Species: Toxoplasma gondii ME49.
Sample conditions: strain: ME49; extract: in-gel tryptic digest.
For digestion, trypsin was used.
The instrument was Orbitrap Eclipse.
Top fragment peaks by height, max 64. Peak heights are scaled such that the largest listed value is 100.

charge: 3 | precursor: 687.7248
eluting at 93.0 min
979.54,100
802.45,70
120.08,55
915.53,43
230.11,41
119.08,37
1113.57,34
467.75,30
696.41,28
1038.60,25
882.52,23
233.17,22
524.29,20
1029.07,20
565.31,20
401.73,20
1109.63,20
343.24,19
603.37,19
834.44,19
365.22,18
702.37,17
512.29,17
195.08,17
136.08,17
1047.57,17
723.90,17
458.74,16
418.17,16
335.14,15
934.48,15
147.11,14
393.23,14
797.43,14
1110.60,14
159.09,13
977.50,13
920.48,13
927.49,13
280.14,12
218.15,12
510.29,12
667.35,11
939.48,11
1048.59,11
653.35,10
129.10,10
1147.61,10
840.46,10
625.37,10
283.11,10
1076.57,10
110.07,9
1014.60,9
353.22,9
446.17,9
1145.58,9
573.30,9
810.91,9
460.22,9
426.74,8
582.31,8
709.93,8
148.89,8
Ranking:
1. AAHLPLPSM[+15.9949]LVLPSQFPVK: 99%
PTMs: oxidation on M9; Precursor mass error: +1.6 ppm; Share of listed intensity explained: 36%; Bonds covered: 9 of 18; From protein: Uncharacterized protein (TGME49_219710, S8FZD4); Location: 903-921; Observed mass: 2060.153 Da; Residues whose order the peaks leave open: A1-H3, P5-L6, P7-M9, P13-F16, P17-V18
Identified fragments:
* 802.45 = y7
* 120.08 = imm. F
* 915.53 = y8
* 467.75 = b9^2
* 882.52 = y16-H2O^2
* 524.29 = b10^2
* 401.73 = y7^2
* 343.24 = y3
* 603.37 = b6
* 1047.57 = b10
* 458.74 = b9-H2O^2
* 934.48 = b9
* 147.11 = y1
* 393.23 = b4
* 280.14 = b3
* 129.10 = y1-H2O
* 110.07 = imm. H
* 1014.60 = y9
* 460.22 = PSQF internal
Apparently also in the isolation window: TQQGNYVPVRPDHFAGVSVALFFAK [z=4] - y2 218.15, b2 230.11, y3 365.22, y5 625.37, y6 696.41, y10 1038.60